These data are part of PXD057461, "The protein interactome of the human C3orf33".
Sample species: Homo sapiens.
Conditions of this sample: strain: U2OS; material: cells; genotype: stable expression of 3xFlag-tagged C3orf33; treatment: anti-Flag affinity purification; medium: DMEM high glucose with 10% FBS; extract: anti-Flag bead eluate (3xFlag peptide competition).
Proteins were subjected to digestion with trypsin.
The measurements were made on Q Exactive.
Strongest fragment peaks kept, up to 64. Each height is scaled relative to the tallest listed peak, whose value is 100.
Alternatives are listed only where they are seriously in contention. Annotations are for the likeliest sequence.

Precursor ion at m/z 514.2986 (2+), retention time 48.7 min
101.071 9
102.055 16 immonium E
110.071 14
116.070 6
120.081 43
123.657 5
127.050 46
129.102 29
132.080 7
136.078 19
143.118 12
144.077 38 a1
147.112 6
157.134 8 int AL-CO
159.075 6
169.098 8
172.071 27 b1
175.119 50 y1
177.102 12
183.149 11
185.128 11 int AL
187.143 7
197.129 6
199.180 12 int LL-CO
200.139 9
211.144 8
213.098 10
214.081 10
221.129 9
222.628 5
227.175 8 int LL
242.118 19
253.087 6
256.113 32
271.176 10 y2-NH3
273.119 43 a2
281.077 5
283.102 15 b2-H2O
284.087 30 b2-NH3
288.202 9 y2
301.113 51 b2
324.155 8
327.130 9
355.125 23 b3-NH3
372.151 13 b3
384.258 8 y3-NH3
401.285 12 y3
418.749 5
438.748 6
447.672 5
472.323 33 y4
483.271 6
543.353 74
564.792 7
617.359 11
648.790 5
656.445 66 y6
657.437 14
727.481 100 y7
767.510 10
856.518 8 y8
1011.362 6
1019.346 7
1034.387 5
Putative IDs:
* (+57.02)-NEALAALLR (prob. 80%)